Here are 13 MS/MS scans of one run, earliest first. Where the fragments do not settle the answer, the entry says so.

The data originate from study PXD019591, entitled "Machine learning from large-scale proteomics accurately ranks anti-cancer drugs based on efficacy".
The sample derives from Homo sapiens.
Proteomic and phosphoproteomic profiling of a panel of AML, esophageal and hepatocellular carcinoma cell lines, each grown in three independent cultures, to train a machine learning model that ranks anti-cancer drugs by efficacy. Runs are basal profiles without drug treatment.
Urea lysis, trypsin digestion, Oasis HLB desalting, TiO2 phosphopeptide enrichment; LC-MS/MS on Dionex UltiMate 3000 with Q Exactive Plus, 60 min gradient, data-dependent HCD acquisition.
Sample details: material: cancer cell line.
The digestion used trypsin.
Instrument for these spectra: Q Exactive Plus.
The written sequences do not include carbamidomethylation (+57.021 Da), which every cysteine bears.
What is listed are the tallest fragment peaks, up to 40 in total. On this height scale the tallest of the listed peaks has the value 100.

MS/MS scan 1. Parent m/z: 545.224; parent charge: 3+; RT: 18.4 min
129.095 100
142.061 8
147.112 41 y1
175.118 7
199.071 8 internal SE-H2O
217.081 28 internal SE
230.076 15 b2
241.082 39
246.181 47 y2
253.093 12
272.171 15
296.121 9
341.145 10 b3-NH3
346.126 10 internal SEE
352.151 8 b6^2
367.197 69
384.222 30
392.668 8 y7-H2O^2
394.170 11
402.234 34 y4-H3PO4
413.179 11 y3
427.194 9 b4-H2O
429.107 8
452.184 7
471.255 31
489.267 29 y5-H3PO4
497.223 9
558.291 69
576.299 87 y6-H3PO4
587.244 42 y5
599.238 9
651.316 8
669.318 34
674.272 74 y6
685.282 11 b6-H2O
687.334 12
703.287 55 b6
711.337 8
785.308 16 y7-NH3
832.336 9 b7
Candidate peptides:
1. NDKSEEEQSSSS[Phospho]VK [90%]
2. NDKSEEEQSSS[Phospho]SVK [5%]
Positional isomers that this scan does not fully resolve.
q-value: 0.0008

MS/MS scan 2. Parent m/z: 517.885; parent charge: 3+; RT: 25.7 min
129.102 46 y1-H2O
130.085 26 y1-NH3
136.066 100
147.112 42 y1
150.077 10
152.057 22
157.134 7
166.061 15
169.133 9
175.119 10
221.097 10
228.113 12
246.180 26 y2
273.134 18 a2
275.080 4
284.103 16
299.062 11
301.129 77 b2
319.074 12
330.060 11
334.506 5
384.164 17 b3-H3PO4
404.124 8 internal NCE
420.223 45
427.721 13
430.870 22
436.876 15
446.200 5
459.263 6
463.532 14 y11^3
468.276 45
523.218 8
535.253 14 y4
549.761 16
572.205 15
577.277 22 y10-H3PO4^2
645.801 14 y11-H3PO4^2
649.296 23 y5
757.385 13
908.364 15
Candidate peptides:
1. YHT[Phospho]INGHNCEVK [99%]
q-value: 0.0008

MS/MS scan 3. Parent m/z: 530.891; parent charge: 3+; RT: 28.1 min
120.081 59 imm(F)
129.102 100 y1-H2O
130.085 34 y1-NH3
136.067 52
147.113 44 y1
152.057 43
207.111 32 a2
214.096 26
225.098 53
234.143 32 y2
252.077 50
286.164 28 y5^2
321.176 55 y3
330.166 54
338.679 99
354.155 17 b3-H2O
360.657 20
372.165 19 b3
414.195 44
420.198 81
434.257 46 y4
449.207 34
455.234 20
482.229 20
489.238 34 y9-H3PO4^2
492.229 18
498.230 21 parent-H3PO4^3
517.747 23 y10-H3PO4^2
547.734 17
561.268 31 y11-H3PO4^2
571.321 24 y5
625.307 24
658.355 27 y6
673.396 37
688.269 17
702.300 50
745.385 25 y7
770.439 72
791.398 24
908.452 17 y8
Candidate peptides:
1. FSHSGS[Phospho]YSSHISSK [95%]
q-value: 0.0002

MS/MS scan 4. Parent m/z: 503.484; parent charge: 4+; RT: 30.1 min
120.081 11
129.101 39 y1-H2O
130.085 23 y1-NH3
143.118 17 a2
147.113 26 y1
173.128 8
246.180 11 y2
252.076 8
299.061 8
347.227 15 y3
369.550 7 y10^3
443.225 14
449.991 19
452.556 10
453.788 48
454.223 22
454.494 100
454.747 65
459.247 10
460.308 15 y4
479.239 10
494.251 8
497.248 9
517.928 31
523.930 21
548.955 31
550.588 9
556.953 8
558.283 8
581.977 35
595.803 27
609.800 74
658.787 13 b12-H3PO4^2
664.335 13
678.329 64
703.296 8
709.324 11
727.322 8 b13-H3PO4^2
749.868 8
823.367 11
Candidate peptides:
1. AVS[Phospho]REDS[Phospho]QRPGAHLTVK [90%]
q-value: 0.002

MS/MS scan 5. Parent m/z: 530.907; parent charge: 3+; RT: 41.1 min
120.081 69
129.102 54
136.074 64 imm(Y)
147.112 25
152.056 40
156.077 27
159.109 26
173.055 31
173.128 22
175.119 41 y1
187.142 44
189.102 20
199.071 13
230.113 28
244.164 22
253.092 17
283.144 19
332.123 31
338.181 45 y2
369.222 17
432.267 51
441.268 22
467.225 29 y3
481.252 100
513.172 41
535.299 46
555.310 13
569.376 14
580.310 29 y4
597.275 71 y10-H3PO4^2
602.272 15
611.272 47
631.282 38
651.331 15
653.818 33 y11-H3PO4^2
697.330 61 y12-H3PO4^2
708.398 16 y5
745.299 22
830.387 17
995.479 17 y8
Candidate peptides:
1. VSIS[Phospho]EGDDKIEYR [98%]

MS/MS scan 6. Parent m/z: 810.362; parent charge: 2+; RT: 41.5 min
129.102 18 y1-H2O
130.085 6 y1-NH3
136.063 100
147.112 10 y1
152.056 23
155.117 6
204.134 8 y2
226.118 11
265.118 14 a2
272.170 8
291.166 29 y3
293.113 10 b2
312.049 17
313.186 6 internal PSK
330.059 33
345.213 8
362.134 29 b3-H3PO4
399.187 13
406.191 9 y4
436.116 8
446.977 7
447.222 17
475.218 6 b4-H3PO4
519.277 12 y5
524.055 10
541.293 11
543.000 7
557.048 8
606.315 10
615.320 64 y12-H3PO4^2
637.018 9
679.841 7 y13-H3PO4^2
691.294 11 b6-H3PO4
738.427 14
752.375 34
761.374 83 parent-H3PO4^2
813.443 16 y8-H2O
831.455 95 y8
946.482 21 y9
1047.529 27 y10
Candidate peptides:
1. YES[Phospho]LTDPSKLDSGK [99%]
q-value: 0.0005

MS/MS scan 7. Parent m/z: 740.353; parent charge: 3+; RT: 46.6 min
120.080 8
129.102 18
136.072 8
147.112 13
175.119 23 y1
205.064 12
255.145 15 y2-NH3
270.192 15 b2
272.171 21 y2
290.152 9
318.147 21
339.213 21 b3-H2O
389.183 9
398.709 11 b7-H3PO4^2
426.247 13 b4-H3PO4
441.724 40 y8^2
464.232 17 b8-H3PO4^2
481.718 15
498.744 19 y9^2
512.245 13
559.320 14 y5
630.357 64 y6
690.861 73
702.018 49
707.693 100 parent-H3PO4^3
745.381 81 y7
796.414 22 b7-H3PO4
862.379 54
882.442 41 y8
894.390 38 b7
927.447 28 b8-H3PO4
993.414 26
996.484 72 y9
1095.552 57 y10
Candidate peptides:
1. RLSS[Phospho]PCIMVVNHDASSIPR [60%]
2. RLS[Phospho]SPCIMVVNHDASSIPR [40%]
Positional isomers that this scan does not fully resolve.

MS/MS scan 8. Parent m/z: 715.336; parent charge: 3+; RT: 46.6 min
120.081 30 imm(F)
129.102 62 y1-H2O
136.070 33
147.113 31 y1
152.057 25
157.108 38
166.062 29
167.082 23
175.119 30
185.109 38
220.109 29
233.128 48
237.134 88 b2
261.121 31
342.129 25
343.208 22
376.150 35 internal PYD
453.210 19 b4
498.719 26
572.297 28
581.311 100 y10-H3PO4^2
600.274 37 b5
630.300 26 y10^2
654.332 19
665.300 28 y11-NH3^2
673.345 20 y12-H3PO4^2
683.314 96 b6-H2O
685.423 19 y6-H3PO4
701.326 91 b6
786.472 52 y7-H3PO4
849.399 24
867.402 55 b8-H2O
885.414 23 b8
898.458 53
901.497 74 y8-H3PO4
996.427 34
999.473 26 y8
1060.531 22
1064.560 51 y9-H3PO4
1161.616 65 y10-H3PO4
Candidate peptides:
1. VHTDFTPSPYDTDS[Phospho]LKIK [90%]

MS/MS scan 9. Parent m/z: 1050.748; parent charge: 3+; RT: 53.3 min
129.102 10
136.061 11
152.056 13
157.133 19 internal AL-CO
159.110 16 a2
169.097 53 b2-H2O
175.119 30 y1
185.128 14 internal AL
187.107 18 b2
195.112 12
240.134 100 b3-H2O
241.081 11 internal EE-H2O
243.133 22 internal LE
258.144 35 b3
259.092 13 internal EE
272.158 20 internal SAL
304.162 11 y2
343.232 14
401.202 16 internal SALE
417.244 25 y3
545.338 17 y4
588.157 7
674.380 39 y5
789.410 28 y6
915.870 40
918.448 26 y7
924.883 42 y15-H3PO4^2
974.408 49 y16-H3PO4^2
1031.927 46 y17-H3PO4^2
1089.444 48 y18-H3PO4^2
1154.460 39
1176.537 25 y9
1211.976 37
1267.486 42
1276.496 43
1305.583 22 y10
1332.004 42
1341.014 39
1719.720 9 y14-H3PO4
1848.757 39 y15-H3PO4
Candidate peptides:
1. VSALEEDMDDVESS[Phospho]EEEEEEDEKLER [60%]
2. VSALEEDMDDVES[Phospho]SEEEEEEDEKLER [40%]
Positional isomers that this scan does not fully resolve.

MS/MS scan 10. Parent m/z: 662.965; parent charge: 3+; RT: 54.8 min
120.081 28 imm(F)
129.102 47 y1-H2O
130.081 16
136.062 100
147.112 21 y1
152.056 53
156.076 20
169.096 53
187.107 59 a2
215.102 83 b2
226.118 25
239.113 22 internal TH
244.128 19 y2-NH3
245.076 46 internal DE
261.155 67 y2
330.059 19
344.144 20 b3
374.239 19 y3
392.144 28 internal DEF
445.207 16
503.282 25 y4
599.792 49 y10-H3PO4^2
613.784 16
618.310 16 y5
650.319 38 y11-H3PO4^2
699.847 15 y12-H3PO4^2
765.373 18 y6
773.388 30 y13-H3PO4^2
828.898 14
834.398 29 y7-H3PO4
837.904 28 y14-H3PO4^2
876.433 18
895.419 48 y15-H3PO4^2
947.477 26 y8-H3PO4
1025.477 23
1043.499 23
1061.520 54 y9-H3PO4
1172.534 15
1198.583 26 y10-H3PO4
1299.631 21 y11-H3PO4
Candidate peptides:
1. VDEFVTHNLS[Phospho]FDEINK [99%]

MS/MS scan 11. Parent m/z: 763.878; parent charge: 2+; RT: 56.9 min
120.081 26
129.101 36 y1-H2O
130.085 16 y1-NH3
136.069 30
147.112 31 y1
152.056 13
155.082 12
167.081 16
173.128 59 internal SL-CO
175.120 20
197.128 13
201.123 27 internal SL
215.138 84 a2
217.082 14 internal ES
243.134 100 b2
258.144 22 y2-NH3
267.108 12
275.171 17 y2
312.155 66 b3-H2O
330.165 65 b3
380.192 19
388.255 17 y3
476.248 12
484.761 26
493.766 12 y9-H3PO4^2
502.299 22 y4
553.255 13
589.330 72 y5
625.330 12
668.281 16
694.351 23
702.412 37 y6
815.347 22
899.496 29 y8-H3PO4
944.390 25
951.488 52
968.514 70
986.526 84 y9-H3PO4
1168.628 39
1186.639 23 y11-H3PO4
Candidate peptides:
1. IESLSS[Phospho]QLSNLQK [90%]
2. IESLS[Phospho]SQLSNLQK [10%]
Positional isomers that this scan does not fully resolve.

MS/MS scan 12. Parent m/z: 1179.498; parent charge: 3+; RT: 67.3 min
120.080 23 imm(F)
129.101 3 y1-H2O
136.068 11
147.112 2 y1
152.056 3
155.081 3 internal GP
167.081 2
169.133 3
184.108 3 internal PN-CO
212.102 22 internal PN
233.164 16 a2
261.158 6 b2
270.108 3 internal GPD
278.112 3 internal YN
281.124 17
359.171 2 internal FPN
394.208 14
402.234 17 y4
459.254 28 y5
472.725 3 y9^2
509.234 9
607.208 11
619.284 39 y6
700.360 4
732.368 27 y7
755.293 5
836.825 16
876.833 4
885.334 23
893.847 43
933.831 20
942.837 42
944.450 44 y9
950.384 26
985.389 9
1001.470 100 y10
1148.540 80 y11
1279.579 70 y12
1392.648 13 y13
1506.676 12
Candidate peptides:
1. LFPNSLDQTDMHGDS[Phospho]EYNIMFGPDICGPGTK [35%]
2. LFPNS[Phospho]LDQTDMHGDSEYNIMFGPDICGPGTK [35%]
3. LFPNSLDQT[Phospho]DMHGDSEYNIMFGPDICGPGTK [15%]
Positional isomers that this scan does not fully resolve.

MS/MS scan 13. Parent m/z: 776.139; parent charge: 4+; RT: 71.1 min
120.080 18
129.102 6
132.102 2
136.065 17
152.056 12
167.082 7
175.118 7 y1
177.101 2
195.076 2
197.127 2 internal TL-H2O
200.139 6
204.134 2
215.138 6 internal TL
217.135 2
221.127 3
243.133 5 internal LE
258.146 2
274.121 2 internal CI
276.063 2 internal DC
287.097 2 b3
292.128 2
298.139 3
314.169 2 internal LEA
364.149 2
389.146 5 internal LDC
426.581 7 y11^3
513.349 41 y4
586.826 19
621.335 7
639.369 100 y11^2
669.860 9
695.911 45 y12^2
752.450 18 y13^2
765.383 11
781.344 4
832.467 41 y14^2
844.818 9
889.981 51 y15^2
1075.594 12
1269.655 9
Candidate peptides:
1. DGNAS[Phospho]GTTLLEALDCILPPTRPTDKPLR [55%]
2. DGNASGTT[Phospho]LLEALDCILPPTRPTDKPLR [20%]
3. DGNASGT[Phospho]TLLEALDCILPPTRPTDKPLR [15%]
Positional isomers that this scan does not fully resolve.